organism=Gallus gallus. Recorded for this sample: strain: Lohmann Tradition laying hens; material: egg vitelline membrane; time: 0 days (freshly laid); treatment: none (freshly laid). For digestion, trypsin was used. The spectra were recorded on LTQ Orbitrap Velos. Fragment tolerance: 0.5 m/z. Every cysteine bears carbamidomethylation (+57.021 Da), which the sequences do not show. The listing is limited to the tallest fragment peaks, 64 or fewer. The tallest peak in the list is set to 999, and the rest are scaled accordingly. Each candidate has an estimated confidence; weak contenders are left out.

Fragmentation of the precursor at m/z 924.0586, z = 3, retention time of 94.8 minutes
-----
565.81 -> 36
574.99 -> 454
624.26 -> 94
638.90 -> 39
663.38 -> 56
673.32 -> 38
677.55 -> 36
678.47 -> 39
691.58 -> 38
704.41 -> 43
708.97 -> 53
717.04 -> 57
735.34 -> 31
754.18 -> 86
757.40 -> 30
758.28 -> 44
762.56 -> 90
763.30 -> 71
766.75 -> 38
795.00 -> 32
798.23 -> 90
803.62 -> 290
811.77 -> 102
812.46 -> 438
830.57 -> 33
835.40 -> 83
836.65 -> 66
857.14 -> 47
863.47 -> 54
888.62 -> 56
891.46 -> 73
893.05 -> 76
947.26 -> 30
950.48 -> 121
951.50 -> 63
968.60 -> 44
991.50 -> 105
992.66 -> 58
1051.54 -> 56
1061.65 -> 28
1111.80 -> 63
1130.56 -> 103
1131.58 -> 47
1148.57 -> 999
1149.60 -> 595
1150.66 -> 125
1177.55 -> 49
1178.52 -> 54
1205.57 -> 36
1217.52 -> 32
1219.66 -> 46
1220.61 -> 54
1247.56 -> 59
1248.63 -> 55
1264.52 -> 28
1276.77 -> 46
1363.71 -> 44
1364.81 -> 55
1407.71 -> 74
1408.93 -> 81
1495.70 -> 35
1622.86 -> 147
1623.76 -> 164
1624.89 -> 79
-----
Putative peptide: KSDCGEWQWSVCVPTN[Deamidated]GDCGLGTR
Posterior probability: 98%
Next best: nothing close
Mods: deamidation on N16; Theoretical neutral mass: 2769.1581 Da; Explained intensity: 60%; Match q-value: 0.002; Residues the ladder does not order: K1-D3, C4-W7, G17-D18, C19-L21, G22-R24
What each peak is:
| m/z | ion |
|---|---|
| 574.99 | y11^2+ |
| 624.26 | y12^2+ |
| 663.38 | y6 |
| 704.41 | y13^2+ |
| 754.18 | y14^2+ |
| 762.56 | b12^2+ |
| 811.77 | b13^2+ |
| 835.40 | y8 or a7 |
| 863.47 | b7 |
| 950.48 | y9 |
| 951.50 | y9 M+1 |
| 968.60 | b16^2+ |
| 991.50 | b8 |
| 992.66 | b8 M+1 |
| 1051.54 | y10 |
| 1130.56 | y11-H2O |
| 1148.57 | y11 |
| 1149.60 | y11 M+1 |
| 1177.55 | b9 |
| 1219.66 | b21^2+ |
| 1220.61 | y21^2+ |
| 1264.52 | b10 |
| 1363.71 | b11 |
| 1407.71 | y13 |
| 1622.86 | b13 |
| 1623.76 | b13 M+1 |